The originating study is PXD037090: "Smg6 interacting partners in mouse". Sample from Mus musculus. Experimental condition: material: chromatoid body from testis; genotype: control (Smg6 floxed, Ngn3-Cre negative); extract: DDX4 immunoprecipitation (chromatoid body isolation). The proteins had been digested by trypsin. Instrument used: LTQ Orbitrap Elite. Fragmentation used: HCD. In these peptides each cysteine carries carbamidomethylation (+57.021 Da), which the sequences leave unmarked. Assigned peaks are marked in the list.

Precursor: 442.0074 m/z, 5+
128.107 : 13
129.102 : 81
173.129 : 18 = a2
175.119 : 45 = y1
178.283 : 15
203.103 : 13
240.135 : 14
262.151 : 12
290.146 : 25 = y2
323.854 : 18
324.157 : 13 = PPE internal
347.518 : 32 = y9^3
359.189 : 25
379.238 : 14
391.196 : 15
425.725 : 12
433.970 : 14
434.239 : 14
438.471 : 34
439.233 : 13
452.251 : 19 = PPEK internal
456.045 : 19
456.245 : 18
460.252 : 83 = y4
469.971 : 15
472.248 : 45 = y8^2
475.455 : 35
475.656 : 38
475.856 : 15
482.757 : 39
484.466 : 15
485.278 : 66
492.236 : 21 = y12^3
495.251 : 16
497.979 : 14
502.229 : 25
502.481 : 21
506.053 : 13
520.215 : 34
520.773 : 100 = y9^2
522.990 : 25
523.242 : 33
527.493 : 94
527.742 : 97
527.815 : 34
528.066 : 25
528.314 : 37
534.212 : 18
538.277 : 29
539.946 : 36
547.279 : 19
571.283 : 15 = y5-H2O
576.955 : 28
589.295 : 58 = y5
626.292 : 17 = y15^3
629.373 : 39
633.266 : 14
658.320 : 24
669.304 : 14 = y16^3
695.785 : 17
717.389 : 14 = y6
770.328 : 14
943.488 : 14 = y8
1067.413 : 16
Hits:
  VTEMRDHCHPPEKEGLDR	0.99
Modified residues: only the fixed ones | Elemental formula: C90H144N30O31S2 | Explained intensity: 29% | Bond coverage: 10 of 17 | Source protein: FLYWCH-type zinc finger-containing protein 1 (Flywch1, Q8CI03) | Location: 142-159